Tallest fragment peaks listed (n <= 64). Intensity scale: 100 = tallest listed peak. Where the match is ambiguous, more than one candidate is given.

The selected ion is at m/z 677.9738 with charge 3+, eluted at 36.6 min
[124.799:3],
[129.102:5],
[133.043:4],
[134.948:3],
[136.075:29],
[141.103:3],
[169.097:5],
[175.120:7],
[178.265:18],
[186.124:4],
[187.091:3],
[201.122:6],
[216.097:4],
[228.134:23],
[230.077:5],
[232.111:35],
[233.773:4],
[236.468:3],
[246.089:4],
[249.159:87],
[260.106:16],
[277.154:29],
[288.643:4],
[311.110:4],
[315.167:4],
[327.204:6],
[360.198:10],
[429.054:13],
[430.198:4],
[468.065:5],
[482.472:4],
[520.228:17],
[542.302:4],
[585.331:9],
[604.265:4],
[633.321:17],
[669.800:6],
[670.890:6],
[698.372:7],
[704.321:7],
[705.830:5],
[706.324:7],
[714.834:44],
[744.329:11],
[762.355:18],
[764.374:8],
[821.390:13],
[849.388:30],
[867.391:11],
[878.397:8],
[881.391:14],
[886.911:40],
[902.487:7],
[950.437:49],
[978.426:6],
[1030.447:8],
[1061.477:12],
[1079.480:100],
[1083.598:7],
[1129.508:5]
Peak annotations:
714.834 y12²⁺
886.911 y15²⁺
232.111 a2
260.106 b2
821.390 y14²⁺
1061.477 b9
764.374 y13²⁺
878.397 y15-NH3²⁺
698.372 y5
175.120 y1
706.324 y12-NH3²⁺
705.830 y12-H2O²⁺
604.265 b5
133.043 a1
Ranking:
- C[Carbamidomethyl]VMNVPSLC[Carbamidomethyl]GTDHTERR [high, 90%]
Modified residues: carbamidomethylation on C1 and carbamidomethylation on C9 | Monoisotopic mass: 2030.9084 Da | Error: -4.4 ppm | From protein: Protein kinase C beta type (Prkcb, P68404) | Species: Mus musculus | Observed mass: 2030.900 Da | Residues whose order the peaks leave open: C1-V2, P6-C9, G10-D12, H13-R16
Further peaks fit a co-eluting peptide: YIETSELC[Carbamidomethyl]GGAR, 2+, precursor 678.32. Ions: b2 277.154, y4 360.198, y5 520.228, y6 633.321, y7 762.355, y8 849.388, y9 950.437, y10 1079.480

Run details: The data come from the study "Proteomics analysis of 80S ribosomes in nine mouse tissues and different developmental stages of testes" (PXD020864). Organism of origin: Mus musculus. Sample details: material: brain; time: adult; extract: 80S ribosome (monosome) proteins. The enzyme used for digestion was trypsin. Note that the data were acquired on Orbitrap Fusion Lumos with HCD fragmentation.